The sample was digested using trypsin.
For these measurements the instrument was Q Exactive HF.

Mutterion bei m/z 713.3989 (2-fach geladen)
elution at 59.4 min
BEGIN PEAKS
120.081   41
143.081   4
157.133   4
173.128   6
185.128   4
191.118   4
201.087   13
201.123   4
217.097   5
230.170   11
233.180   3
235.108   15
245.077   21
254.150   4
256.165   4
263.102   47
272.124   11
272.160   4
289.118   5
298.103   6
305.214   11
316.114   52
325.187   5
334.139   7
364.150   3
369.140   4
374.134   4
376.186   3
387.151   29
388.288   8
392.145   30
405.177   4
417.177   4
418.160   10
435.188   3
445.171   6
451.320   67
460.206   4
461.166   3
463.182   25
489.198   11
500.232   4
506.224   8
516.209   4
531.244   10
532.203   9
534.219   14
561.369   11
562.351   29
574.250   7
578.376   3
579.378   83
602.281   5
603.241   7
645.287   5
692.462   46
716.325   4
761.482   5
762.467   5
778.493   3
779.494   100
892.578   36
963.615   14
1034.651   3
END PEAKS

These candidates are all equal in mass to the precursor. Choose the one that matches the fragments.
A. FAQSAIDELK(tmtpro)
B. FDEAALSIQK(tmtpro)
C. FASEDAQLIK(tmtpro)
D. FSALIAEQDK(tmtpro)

B
Matched b and y ions per candidate: 1 for A, 11 for B, 2 for C and 2 for D.

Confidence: 99%
What each peak is: Imm-F at 120.08, int AA at 143.08, int AL-CO at 157.13, int LS-CO at 173.13, int AL at 185.13, int EA at 201.09, int LS at 201.12, a2 at 235.11, int DE at 245.08, int ALS-H2O at 254.15, int AAL at 256.17, b2 at 263.10, int EAA at 272.12, int ALS at 272.16, int DEA-H2O at 298.10, whole tag at 305.21, int DEA at 316.11, a3 at 364.15, b3-H2O at 374.13, int DEAA at 387.15, b3 at 392.15, a4 at 435.19, b4-H2O at 445.17, y1 at 451.32, b4 at 463.18, a5 at 506.22, b5-H2O at 516.21, b5 at 534.22, y2-H2O at 561.37, y2-NH3 at 562.35, y2 at 579.38, y3 at 692.46, b7-H2O at 716.33, y4-H2O at 761.48, y4-NH3 at 762.47, y4 at 779.49, y5 at 892.58, y6 at 963.62, y7 at 1034.65